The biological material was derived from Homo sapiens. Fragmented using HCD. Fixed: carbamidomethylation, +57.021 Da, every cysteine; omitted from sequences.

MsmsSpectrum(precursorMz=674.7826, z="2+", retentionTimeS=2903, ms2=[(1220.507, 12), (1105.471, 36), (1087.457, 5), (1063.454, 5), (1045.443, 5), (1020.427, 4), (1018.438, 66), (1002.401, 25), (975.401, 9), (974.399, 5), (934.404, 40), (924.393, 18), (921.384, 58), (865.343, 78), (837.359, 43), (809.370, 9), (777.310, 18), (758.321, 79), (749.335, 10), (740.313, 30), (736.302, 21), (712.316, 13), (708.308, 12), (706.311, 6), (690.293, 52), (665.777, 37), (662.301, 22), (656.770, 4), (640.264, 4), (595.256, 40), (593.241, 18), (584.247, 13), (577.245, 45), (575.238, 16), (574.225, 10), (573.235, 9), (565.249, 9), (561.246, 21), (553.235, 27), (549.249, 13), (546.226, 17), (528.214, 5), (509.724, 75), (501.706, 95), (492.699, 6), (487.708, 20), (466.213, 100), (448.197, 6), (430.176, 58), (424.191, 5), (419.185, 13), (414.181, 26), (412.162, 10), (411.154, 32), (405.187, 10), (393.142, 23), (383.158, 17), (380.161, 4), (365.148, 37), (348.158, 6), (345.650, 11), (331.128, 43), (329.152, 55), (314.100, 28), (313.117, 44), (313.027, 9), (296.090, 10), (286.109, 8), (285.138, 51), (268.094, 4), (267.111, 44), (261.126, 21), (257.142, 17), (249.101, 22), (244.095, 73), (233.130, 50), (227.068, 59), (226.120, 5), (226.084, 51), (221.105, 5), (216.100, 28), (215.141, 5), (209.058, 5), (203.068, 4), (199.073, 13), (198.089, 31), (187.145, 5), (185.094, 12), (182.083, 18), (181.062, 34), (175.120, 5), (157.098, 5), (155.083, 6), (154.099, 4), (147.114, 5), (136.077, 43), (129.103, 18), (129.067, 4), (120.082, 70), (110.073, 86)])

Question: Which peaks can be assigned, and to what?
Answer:
y1: 182.083
y2: 329.152
y3: 466.213
y4: 595.256
y5: 758.321
y6: 921.384
y7: 1018.438
y7++: 509.724
y8: 1105.471
y8++: 553.235
y9: 1220.507
b2: 244.095
b3: 331.128
b9++: 584.247
y4-H2O: 577.245
y5-H2O: 740.313
y8-H2O: 1087.457
b2-H2O: 226.084
b2-NH3: 227.068
b3-H2O: 313.117
b3-NH3: 314.100
b4-NH3: 411.154
b5-H2O: 573.235
b5-NH3: 574.225
b6-H2O: 736.302
b7-H2O: 865.343
b8-H2O: 1002.401
b8-H2O++: 501.706
b9-H2O++: 575.238
a2: 216.100
prec-H2O++: 665.777
internal-SP-CO: 157.098
internal-SP: 185.094
internal-DS: 203.068
internal-PY-CO: 233.130
internal-EH-H2O: 249.101
internal-HF-CO: 257.142
internal-PY: 261.126
internal-EH: 267.111
internal-HF: 285.138
internal-SPY: 348.158
internal-YEH-H2O: 412.162
internal-EHF: 414.181
internal-PYY: 424.191
internal-YEH: 430.176
internal-YYEH: 593.241
internal-PYYEH: 690.293
internal-PYYEHF: 837.359
Imm-H: 110.073
Imm-F: 120.082
Imm-Y: 136.077

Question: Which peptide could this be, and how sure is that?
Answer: {"QDSPYYEHFY": "confident"}

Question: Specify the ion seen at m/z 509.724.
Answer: The peak at m/z 509.724 comes from y7++, that is, the last 7 residues (PYYEHFY), charge 2+.

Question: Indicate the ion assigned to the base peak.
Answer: That's y3 at m/z 466.213, in other words the last 3 residues (HFY), charge 1+.

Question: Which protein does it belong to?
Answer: Protein O-glucosyltransferase 3 (POGLUT3, Q7Z4H8), residues 395 to 404.